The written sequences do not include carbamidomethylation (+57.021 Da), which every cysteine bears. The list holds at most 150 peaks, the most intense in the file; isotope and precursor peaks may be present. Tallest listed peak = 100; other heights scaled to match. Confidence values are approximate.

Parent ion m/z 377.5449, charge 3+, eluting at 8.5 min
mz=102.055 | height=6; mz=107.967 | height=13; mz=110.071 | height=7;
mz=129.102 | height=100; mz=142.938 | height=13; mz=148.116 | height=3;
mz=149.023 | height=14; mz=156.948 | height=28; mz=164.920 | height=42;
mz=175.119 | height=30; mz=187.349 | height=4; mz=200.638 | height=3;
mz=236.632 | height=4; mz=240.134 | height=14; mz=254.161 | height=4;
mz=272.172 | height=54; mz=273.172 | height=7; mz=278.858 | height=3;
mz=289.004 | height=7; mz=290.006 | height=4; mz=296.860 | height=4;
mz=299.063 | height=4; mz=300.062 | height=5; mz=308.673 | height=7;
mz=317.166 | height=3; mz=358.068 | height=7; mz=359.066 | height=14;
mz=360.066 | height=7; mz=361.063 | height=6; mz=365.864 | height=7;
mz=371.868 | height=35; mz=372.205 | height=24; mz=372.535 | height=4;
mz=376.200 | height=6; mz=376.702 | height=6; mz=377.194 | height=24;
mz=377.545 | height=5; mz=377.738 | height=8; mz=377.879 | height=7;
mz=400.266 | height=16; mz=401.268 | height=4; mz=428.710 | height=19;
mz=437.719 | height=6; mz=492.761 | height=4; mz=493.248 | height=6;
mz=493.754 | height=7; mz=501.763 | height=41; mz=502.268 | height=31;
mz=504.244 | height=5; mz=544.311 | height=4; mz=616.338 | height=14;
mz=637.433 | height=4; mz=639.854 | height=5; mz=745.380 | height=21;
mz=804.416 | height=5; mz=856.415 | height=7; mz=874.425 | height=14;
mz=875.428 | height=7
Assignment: KKEESEKPR 99%
PTMs: none
Monoisotopic mass: 1129.6091 Da
Error: +3.3 ppm
Matched intensity: 62%
Cleavages seen: 7 of 8
Species: Homo sapiens
Precursor neutral mass: 1129.613 Da
Marked peaks: 129.10 [b2++], 272.17 [y2], 501.76 [y8++], 371.87 [precursor-NH3+++], 502.27 [y8++ 13C], 175.12 [y1], 372.21 [precursor-NH3+++ 13C], 745.38 [y6], 428.71 [y7-H2O++], 400.27 [y3], 874.43 [y7], 616.34 [y5], 308.67 [y5++], 856.42 [y7-H2O], 273.17 [y2 13C], 875.43 [y7 13C], 377.88 [precursor+++ 13C], 493.25 [y8-NH3++], 102.06 [imm. E], 437.72 [y7++], 377.55 [precursor+++], 492.76 [y8-H2O++], 401.27 [y3 13C], 254.16 [y2-H2O], 200.64 [y3++]

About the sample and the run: The origin of the sample is Homo sapiens. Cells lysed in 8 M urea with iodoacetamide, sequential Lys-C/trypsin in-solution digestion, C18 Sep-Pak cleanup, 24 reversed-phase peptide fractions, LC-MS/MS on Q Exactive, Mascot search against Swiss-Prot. Fragment ions were generated by HCD.